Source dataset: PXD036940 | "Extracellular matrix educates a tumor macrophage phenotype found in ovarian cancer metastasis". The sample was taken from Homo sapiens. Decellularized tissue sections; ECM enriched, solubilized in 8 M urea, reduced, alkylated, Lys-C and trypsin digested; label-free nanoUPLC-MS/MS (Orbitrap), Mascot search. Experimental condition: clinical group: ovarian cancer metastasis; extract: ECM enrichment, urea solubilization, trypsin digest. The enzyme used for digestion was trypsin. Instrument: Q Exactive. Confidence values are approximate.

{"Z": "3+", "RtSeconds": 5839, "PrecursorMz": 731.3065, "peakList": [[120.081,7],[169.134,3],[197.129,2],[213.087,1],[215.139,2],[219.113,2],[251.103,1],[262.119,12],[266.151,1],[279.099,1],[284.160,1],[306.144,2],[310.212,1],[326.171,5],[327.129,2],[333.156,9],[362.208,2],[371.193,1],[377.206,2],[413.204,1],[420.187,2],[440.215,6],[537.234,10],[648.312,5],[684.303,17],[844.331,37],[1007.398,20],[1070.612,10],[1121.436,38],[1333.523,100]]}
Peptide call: [Carbamyl]-AFASPVENPDNYC[Carbamidomethyl]FC[Carbamidomethyl]TEK (0.80)
Measured neutral mass: 2190.898 Da
Labelled peaks: {"1333.523": "y10", "1121.436": "y8", "844.331": "y6", "1007.398": "y7", "684.303": "y5", "262.119": "b2", "537.234": "y4", "333.156": "b3", "120.081": "immonium F", "440.215": "PVEN internal", "326.171": "PVE internal", "169.134": "PV-CO internal", "197.129": "PV internal", "377.206": "y3", "327.129": "NPD internal", "306.144": "FAS internal", "219.113": "FA internal", "420.187": "b4", "413.204": "SPVE internal", "284.160": "SPV internal", "213.087": "PD internal", "266.151": "SPV-H2O internal"}